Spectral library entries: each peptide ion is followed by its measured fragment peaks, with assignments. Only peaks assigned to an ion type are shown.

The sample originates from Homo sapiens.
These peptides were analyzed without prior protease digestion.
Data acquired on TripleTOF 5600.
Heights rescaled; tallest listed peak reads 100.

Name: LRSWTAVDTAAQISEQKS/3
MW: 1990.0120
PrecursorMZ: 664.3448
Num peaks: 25
234.142 24 y2
345.143 19 internal-SEQ
362.208 20 y3
491.248 28 y4
551.288 23 b10²⁺
560.269 39 y5-H2O
578.279 60 y5
578.296 23 b11-NH3²⁺
644.355 30 b5
687.396 44 a6
691.360 31 y6
715.385 100 b6
802.407 18 y7-NH3
814.453 45 b7
819.430 25 y7
890.452 36 y8
929.487 66 b8
961.503 42 y9
1012.533 58 b9-H2O
1062.540 18 y10
1101.574 18 b10
1144.615 19 a11
1172.609 25 b11
1177.552 19 y11
1300.672 25 b12
Confidence in the match: confident

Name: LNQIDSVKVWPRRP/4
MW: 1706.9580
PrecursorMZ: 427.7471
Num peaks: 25
159.094 7 W immonium
211.105 7 b2-NH3
228.134 24 b2
356.196 10 b3
356.207 8 y5²⁺
375.557 7 y9³⁺
405.735 12 y6²⁺
413.906 17 y10³⁺
423.492 23 p-NH3⁴⁺
494.286 49 y12³⁺
508.297 27 y4-NH3
519.327 13 y8²⁺
532.300 66 y13³⁺
562.836 46 y9²⁺
620.355 100 y10²⁺
676.897 40 y11²⁺
694.380 18 y5-NH3
711.419 9 y5
793.441 16 y6-NH3
921.550 10 y7-NH3
938.558 23 y7
1221.678 22 y10-H2O
1239.674 78 y10
1463.818 10 y12-NH3
1480.858 6 y12
Confidence in the match: confident